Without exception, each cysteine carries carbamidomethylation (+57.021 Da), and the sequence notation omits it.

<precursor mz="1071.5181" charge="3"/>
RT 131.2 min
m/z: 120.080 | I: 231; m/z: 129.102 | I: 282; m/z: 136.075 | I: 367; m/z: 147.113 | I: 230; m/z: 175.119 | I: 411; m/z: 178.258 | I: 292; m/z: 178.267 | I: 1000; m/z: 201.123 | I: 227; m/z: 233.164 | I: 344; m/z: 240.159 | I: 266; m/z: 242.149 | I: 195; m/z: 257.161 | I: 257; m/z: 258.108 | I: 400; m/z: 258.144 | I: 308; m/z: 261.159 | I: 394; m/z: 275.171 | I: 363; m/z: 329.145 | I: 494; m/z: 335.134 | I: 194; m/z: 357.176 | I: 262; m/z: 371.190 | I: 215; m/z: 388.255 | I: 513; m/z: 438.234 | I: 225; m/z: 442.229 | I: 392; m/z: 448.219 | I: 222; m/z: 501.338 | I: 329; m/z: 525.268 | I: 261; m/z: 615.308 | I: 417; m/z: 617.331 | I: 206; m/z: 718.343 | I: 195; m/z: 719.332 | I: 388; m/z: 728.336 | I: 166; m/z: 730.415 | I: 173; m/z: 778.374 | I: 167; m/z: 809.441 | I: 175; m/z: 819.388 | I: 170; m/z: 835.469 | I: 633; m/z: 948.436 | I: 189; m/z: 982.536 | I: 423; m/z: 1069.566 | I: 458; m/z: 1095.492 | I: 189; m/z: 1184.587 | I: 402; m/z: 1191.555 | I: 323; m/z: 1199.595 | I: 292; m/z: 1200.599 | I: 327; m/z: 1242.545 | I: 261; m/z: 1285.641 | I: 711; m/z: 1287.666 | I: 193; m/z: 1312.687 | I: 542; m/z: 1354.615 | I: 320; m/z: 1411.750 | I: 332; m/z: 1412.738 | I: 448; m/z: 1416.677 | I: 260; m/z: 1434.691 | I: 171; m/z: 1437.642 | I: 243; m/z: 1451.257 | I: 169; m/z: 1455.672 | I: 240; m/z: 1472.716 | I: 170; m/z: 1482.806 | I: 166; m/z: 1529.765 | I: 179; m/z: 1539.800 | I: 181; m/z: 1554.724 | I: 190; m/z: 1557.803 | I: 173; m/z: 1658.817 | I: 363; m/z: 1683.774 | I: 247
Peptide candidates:
#1 AADAIFEETKDYTVELMTDSFGNYLIQK (0.99)
Modifications: none | Elemental formula: C144H218N32O49S | Bonds covered: 20 of 27 | Neutral mass: 3211.532 Da
Ion assignments:
m/z: 120.080 | I: 231 imm. F; m/z: 129.102 | I: 282 y1-H2O; m/z: 136.075 | I: 367 imm. Y; m/z: 147.113 | I: 230 y1; m/z: 175.119 | I: 411 none; m/z: 178.258 | I: 292 none; m/z: 178.267 | I: 1000 none; m/z: 201.123 | I: 227 internal-TV; m/z: 233.164 | I: 344 internal-IF-CO; m/z: 240.159 | I: 266 none; m/z: 242.149 | I: 195 internal-IQ; m/z: 257.161 | I: 257 y2-H2O; m/z: 258.108 | I: 400 b3; m/z: 258.144 | I: 308 y2-NH3; m/z: 261.159 | I: 394 internal-IF; m/z: 275.171 | I: 363 y2; m/z: 329.145 | I: 494 b4; m/z: 335.134 | I: 194 internal-GNY; m/z: 357.176 | I: 262 none; m/z: 371.190 | I: 215 internal-ADAI; m/z: 388.255 | I: 513 y3; m/z: 438.234 | I: 225 none; m/z: 442.229 | I: 392 b5; m/z: 448.219 | I: 222 internal-GNYL; m/z: 501.338 | I: 329 y4; m/z: 525.268 | I: 261 none; m/z: 615.308 | I: 417 none; m/z: 617.331 | I: 206 none; m/z: 718.343 | I: 195 b7; m/z: 719.332 | I: 388 b13-H2O++; m/z: 728.336 | I: 166 b13++; m/z: 730.415 | I: 173 none; m/z: 778.374 | I: 167 none; m/z: 809.441 | I: 175 none; m/z: 819.388 | I: 170 none; m/z: 835.469 | I: 633 y7; m/z: 948.436 | I: 189 b9; m/z: 982.536 | I: 423 y8; m/z: 1069.566 | I: 458 y9; m/z: 1095.492 | I: 189 none; m/z: 1184.587 | I: 402 y10; m/z: 1191.555 | I: 323 b11; m/z: 1199.595 | I: 292 none; m/z: 1200.599 | I: 327 none; m/z: 1242.545 | I: 261 none; m/z: 1285.641 | I: 711 y11; m/z: 1287.666 | I: 193 none; m/z: 1312.687 | I: 542 none; m/z: 1354.615 | I: 320 b12; m/z: 1411.750 | I: 332 none; m/z: 1412.738 | I: 448 none; m/z: 1416.677 | I: 260 y12; m/z: 1434.691 | I: 171 none; m/z: 1437.642 | I: 243 b13-H2O; m/z: 1451.257 | I: 169 none; m/z: 1455.672 | I: 240 b13; m/z: 1472.716 | I: 170 none; m/z: 1482.806 | I: 166 none; m/z: 1529.765 | I: 179 y13; m/z: 1539.800 | I: 181 none; m/z: 1554.724 | I: 190 b14; m/z: 1557.803 | I: 173 none; m/z: 1658.817 | I: 363 y14; m/z: 1683.774 | I: 247 b15

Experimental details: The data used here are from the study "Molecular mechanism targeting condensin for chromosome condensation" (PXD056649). The material is from Saccharomyces cerevisiae. Sample details: material: recombinant full-length Sgo1 with condensin holo-complex; treatment: BS3 crosslinking; extract: gel band, GluC then trypsin digest. Proteins were cut into peptides with trypsin. Spectra were acquired on Orbitrap Fusion Lumos.